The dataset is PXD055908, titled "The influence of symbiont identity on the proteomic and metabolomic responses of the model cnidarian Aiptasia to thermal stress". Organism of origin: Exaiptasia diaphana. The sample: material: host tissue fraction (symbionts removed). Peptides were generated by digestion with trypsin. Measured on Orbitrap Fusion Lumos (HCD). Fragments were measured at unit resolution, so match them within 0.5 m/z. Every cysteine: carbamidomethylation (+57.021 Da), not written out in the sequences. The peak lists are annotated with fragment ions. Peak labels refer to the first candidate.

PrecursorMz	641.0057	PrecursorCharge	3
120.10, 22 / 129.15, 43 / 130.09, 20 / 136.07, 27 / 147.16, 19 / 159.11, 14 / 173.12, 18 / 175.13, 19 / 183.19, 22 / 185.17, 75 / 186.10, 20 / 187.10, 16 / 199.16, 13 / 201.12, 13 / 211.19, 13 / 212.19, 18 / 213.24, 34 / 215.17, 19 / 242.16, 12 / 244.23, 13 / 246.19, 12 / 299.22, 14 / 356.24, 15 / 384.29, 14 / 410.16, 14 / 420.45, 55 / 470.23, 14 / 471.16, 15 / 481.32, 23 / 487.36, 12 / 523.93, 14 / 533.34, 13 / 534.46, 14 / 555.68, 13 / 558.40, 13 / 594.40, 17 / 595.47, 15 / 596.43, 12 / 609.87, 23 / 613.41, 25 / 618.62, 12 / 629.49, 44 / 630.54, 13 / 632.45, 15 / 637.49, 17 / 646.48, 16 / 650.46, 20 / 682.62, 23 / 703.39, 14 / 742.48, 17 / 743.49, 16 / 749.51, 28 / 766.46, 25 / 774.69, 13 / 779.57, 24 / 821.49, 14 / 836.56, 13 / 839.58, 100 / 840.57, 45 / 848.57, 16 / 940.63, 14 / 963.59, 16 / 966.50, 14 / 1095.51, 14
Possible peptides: unassigned